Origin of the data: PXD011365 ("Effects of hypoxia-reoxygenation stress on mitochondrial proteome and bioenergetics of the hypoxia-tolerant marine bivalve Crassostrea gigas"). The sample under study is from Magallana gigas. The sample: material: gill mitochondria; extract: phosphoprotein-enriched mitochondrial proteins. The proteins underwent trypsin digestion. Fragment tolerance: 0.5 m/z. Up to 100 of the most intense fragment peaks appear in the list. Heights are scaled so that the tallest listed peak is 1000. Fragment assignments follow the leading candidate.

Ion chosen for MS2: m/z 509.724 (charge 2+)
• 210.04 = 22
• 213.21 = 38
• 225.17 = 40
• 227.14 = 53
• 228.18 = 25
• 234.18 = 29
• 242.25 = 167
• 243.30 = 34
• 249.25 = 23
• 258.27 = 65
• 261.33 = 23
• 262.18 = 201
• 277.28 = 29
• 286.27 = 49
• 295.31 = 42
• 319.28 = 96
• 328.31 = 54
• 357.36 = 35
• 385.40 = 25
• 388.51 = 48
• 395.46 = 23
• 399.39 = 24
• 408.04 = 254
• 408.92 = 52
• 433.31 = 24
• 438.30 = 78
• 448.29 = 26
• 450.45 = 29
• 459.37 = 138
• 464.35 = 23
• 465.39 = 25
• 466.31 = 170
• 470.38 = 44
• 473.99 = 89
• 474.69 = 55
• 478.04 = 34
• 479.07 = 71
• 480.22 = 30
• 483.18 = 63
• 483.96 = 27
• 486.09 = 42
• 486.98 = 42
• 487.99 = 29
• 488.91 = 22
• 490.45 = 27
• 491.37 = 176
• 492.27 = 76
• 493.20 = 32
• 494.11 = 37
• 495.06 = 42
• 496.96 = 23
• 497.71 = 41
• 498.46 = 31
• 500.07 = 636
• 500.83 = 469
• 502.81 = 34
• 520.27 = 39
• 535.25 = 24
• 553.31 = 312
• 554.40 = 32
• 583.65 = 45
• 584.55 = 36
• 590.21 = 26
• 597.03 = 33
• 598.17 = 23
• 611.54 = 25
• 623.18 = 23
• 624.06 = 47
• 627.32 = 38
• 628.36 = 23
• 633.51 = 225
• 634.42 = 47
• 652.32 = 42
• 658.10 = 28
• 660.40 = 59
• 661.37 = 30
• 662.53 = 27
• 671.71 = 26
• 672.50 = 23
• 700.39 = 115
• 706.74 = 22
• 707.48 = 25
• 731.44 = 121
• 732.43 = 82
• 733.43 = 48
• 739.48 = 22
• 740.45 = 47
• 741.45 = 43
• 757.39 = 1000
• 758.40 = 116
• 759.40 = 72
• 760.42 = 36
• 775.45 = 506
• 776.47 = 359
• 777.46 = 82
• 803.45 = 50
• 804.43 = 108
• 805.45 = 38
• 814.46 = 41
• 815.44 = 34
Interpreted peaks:
234.18	a_2
262.18	b_2
319.28	y_3 or b_3
459.37	y_8++
466.31	y_4 or b_4
553.31	y_5 or b_5
700.39	y_6 or b_6
739.48	y_7-H2O
740.45	y_7-NH3
757.39	y_7
758.40	y_7 isotope
Leading candidate: TC[Carbamidomethyl]GFSFSGR [firm, 98%]
Cleavages seen: 2 of 8
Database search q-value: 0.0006
Precursor neutral mass: 1017.433 Da